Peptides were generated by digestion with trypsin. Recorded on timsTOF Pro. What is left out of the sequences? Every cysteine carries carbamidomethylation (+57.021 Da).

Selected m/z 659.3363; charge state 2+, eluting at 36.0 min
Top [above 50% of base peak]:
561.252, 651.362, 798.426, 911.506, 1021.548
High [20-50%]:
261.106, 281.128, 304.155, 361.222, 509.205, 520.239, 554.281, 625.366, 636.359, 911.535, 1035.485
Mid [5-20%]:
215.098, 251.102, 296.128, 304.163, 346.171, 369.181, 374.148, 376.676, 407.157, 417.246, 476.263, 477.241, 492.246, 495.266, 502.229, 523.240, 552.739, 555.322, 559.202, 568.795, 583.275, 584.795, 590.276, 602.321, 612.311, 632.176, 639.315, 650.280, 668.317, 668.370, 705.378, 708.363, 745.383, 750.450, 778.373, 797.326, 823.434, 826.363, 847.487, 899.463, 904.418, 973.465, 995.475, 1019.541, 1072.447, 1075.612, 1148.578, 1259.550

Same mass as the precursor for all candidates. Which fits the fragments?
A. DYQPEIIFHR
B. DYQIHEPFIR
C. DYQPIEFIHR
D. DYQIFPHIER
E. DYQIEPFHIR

It is D, DYQIFPHIER. Ion matches (b and y): 2 for A, 4 for B, 2 for C, 7 for D and 4 for E.

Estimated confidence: confident, 99%
Annotation:
m/z 251.102: a2
m/z 304.163: y2
m/z 407.157: b3
m/z 417.246: y3
m/z 492.246: a4
m/z 502.229: b4-H2O
m/z 520.239: b4
m/z 650.280: b5-NH3
m/z 651.362: y5
m/z 798.426: y6
m/z 911.506: y7
m/z 1021.548: y8-H2O